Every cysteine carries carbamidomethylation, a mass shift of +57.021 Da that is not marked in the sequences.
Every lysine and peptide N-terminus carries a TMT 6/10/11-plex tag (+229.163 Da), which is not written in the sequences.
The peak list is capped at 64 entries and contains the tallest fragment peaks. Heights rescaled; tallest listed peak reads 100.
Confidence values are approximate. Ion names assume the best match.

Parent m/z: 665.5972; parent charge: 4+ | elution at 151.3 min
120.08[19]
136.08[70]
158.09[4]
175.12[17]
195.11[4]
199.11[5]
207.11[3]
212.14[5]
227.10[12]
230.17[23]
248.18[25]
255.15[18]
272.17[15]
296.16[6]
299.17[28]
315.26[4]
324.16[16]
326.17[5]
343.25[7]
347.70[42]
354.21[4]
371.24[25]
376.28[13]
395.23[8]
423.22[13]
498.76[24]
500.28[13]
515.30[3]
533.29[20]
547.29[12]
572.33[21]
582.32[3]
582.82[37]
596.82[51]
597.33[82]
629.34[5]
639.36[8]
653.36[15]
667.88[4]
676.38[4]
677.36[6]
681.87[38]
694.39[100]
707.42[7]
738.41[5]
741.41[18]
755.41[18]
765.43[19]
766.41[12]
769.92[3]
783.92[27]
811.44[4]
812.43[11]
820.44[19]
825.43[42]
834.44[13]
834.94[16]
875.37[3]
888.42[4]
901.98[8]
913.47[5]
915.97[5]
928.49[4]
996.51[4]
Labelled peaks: y1+ 175.12, y2+ 272.17, y3+ 371.24, y4+ 500.28, y5+ 597.33, y5++ 299.17, y6+ 694.39, y6++ 347.70, y7+ 765.43, y8+ 928.49, b1+ 343.25, b3+ 572.33, b4+ 629.34, b5+ 766.41, b6+ 913.47, y1-NH3+ 158.09, y2-NH3+ 255.15, y3-NH3+ 354.21, y6-H2O+ 676.38, y6-NH3+ 677.36, b7-CH4SO+ 996.51, a1+ 315.26, a5+ 738.41, int(PP) 195.11, int(PE-CO) 199.11, int(PE) 227.10, int(PPE) 324.16, int(PEV) 326.17, int(PPEV) 423.22, Imm-F 120.08, Imm-Y 136.08, cleaved tag 230.17
Shortlist:
1. LNDGHFM[Oxidation]PVLGFGTYAPPEVPR [99%]
Modifications: oxidation on M7; Chemical formula: C120[13C]4H184N29[15N]O33S; Calculated monoisotopic mass: 2658.3467 Da; Error: +4.9 ppm; Matched intensity: 56%; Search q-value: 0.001; Precursor neutral mass: 2658.360 Da

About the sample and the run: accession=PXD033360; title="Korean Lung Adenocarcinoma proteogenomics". The sample material stems from Homo sapiens. Recorded for this sample: material: lung tissue; clinical group: never-smoker lung adenocarcinoma without EGFR or ALK alteration; extract: tryptic peptides, high-pH reversed-phase fraction, global proteome; fraction: 13. enzyme=trypsin. Instrument and fragmentation method: Q Exactive, HCD.